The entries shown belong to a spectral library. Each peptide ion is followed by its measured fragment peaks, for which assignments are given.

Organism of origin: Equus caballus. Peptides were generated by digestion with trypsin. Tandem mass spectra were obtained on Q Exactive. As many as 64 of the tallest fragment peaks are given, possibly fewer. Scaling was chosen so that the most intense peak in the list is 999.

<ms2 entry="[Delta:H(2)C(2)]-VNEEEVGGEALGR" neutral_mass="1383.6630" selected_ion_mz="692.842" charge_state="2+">
<MZ>102.0556 110.0718 112.0874 113.0715 120.0813 126.0917 129.1026 130.0866 136.0759 141.0658 141.1026 143.1182 147.1131 158.0926 175.1194 184.1449 197.0924 212.1399 213.1237 215.1141 231.0979 232.1410 240.1347 241.0822 241.1185 242.1143 244.0931 246.1811 259.0927 270.1086 277.1188 315.1302 319.1295 324.1563 328.1988 341.1822 345.2249 352.1509 369.1776 370.1251 388.1360 399.2359 416.2620 428.2152 435.1877 453.1990 463.1831 470.2240 481.1938 498.2205 545.3054 592.2253 602.3263 610.2362 627.2638 659.3485 758.4171 869.4501 887.4599 998.4891 1016.5010 1127.5367 1145.5452 1259.5870</MZ>
<relInt>65 61 39 236 157 39 131 48 88 38 104 100 75 64 162 46 87 461 48 53 39 142 999 58 63 38 60 60 55 84 76 70 55 56 40 62 59 196 460 35 71 43 196 42 68 250 45 42 198 176 40 40 140 90 131 972 548 110 409 56 371 87 371 40</relInt>
<annotation>"imm. E" "" "imm. R-NH3" "" "" "b1" "" "" "" "" "" "" "" "y1-NH3" "y1" "" "" "a2" "" "y2-NH3" "internal EE-CO" "y2" "b2" "internal EE-H2O" "" "" "internal NE" "" "internal EE" "" "" "internal GGEA" "" "" "y3-NH3" "a3" "y3" "b3-NH3" "b3" "internal EEE-H2O" "internal EEE" "y4-NH3" "y4" "" "" "" "" "a4" "b4-NH3" "b4" "y5" "" "y6" "b5-NH3" "b5" "y7" "y8" "y9-H2O" "y9" "y10-H2O" "y10" "y11-H2O" "y11" "y12"</annotation>
</ms2>
Confidence: fairly high, 85%

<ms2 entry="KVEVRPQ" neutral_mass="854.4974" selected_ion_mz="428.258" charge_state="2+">
<MZ>101.1080 102.0919 110.0719 112.0875 115.0871 121.1017 129.1027 136.0759 139.1119 147.0765 149.0451 167.0555 178.0866 183.1498 200.1760 203.1283 208.9537 210.1605 211.1444 228.1711 229.1186 239.1508 244.1297 329.1934 359.0293 383.2038 385.2206 400.2315 419.7436 484.2904 499.3002 610.3326 628.3430 727.4108 737.3942</MZ>
<relInt>66 19 97 19 32 20 999 51 37 34 31 61 38 238 35 115 89 38 35 35 43 65 277 40 290 19 105 59 56 63 324 55 692 624 77</relInt>
<annotation>"a1" "" "" "imm. R-NH3" "" "" "" "" "" "y1" "" "" "" "" "a2" "" "" "b2-H2O" "b2-NH3" "b2" "internal VE" "" "y2" "" "" "y3-NH3" "internal EVR" "y3" "parent-NH3^2+" "internal VEVR" "y4" "y5-H2O" "y5" "y6" ""</annotation>
</ms2>
Confidence: high, 99%

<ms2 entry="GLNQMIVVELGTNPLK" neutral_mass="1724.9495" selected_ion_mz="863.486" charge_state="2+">
<MZ>101.0715 102.0555 110.0717 120.0812 129.1027 130.0865 132.0770 136.0760 143.1183 147.1128 170.0964 171.1131 175.1192 183.1494 211.1442 229.1183 243.1083 244.1659 285.1559 312.1712 357.2497 446.2721 451.0078 451.2309 471.2926 510.2018 629.3621 742.4460 811.4574 871.4875 970.5549 1031.3921 1033.3896 1069.6310 1182.7144 1314.7563</MZ>
<relInt>130 133 169 999 233 65 177 241 257 155 118 183 118 144 179 116 316 103 128 85 319 103 110 123 105 108 167 187 118 167 165 173 105 252 230 100</relInt>
<annotation>"imm. Q" "imm. E" "" "" "y1-H2O" "y1-NH3" "" "" "a2" "y1" "" "b2" "" "" "" "" "" "" "b3" "" "y3" "" "" "" "y4" "" "y6" "y7" "" "y8" "y9" "" "" "y10" "y11" ""</annotation>
</ms2>
Confidence: high, 99%

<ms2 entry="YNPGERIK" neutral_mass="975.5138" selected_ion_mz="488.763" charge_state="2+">
<MZ>101.0711 107.0490 110.0713 112.0869 115.0865 119.0490 120.0807 127.0863 129.0656 129.1020 130.0860 136.0754 140.0815 147.0436 147.1122 155.0810 167.0448 170.0960 175.1184 177.1017 188.0702 191.0808 191.1174 205.0967 217.1329 219.1121 233.0913 244.1648 245.1278 250.1177 255.1443 261.0863 272.1708 276.1335 278.1127 284.1229 286.1627 341.2198 341.6971 343.2078 350.2099 398.2029 416.2969 423.1977 440.2236 458.2343 474.2667 508.2865 525.3123 545.3391 553.3083 571.3182 573.2624 584.3500 585.3345 602.3604 630.2822 681.4002 682.3883 699.4124 701.3191 796.4283 813.4563 824.4242</MZ>
<relInt>25 31 54 24 28 59 779 25 22 132 63 999 20 57 78 43 31 37 77 51 25 46 38 56 68 21 423 40 40 63 88 108 32 60 93 36 21 49 18 126 232 24 52 46 87 100 30 21 18 30 27 115 20 19 33 203 156 24 59 635 132 21 28 29</relInt>
<annotation>"" "" "" "imm. R-NH3" "" "" "" "internal PG-CO" "" "y1-H2O" "y1-NH3" "imm. Y" "" "" "y1" "internal PG" "" "" "" "" "" "" "" "" "" "" "" "" "" "a2" "" "b2-NH3" "" "" "b2" "internal PGE" "" "" "y6-NH3^2+" "" "y6^2+" "" "y3" "" "internal PGER" "" "" "" "" "y4" "internal PGERI" "" "" "y5-H2O" "y5-NH3" "y5" "" "y6-H2O" "y6-NH3" "y6" "" "y7-NH3" "y7" ""</annotation>
</ms2>
Confidence: high, 99%

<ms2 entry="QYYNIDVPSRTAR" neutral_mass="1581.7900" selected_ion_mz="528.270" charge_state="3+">
<MZ>101.0711 107.0491 110.0712 112.0869 114.0913 115.0864 119.0490 120.0806 129.1020 130.0860 136.0753 147.1123 158.0918 175.1184 183.1117 186.1118 187.1072 200.1387 201.1228 202.0857 203.1384 219.1123 228.1335 229.1176 233.0911 244.1645 246.1228 247.1069 250.1174 255.1442 263.0835 264.1335 274.1176 278.1126 279.1332 299.1382 335.6838 343.1603 344.1973 346.1742 347.2027 366.2013 384.7258 385.2175 393.7314 437.1802 451.2449 465.7172 507.7864 512.7782 522.2650 551.2234 556.2941 564.8079 570.2926 573.3074 630.3549 646.3386 670.3606 687.3882 769.4286 779.3328 786.4569 884.4531</MZ>
<relInt>47 19 22 39 20 20 52 30 91 24 999 34 27 153 21 21 43 80 22 66 159 34 41 22 48 30 257 204 21 35 22 97 104 114 23 51 100 36 155 24 23 55 23 30 641 21 83 30 59 36 22 42 57 112 31 44 22 131 161 43 35 40 18 39</relInt>
<annotation>"a1" "" "" "imm. R-NH3" "" "" "" "" "" "" "imm. Y" "" "y1-NH3" "y1" "" "" "" "internal NI-CO" "internal ID-CO" "" "" "" "internal NI" "internal ID" "" "" "" "" "internal YN-CO" "" "" "a2" "b2-H2O" "internal YN" "" "" "y6-NH3^2+" "internal NID" "y6^2+" "" "y3" "" "y7-H2O^2+" "y7-NH3^2+" "y7^2+" "b3-H2O" "y8^2+" "" "y9^2+" "" "parent-H2O^3+" "b4-H2O" "y10-NH3^2+" "y10^2+" "" "y5-NH3" "" "y11^2+" "y6-NH3" "y6" "y7-NH3" "b6-H2O" "y7" "y8-NH3"</annotation>
</ms2>
Confidence: high, 99%